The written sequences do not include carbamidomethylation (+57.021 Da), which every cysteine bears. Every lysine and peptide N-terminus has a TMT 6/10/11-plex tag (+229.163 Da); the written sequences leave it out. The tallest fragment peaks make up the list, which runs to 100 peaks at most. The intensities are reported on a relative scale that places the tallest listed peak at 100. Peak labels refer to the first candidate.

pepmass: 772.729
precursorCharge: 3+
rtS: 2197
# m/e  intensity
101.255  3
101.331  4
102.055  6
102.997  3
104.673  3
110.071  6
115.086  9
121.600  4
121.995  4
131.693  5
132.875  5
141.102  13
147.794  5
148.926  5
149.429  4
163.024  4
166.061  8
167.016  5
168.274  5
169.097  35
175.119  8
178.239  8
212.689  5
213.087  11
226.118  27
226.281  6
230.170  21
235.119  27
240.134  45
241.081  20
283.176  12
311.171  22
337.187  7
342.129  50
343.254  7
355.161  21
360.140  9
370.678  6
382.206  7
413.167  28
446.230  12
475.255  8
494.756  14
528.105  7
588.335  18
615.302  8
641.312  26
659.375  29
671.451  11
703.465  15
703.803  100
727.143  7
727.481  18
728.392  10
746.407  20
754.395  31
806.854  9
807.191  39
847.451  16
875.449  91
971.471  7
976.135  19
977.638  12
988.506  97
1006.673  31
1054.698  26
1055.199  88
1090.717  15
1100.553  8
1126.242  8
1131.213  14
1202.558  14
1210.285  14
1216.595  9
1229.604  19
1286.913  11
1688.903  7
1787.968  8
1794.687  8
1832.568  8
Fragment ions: y1 +R (175.119), y6 (641.312), y7 +I (754.395), y8(2+) +H (446.230), y9 +P (988.506), y9(2+) (494.756), b2 +MN (475.255), b3 +L (588.335), b4 +A (659.375), b5 +S (746.407), b6 +E (875.449), b8 +PQ (1100.553), b9 +E (1229.604), y9-NH3 (971.471), b5-H2O (728.392), a6 (847.451), EPQ internal (355.161), imm. E (102.055), imm. H (110.071), intact tag (230.170)
Peptide: MNLASEPQEVPHIGSAHNR
Match probability: 99%
Modifications: only the fixed ones; Molecular formula: C95[13C]4H159N30[15N]O31S; Theoretical neutral mass: 2315.1644 Da; Backbone bonds with an ion: 12 of 18; Species: Felis catus; Precursor neutral mass: 2315.165 Da; Order not fixed by the main ion series: M1-N2, P7-Q8, G14-N18

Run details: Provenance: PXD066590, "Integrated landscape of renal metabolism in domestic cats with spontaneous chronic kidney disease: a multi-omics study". The sample comes from Felis catus. Sample conditions: material: kidney medulla. Protease for the digest: trypsin. Measurements were performed with Orbitrap Fusion Lumos as the instrument.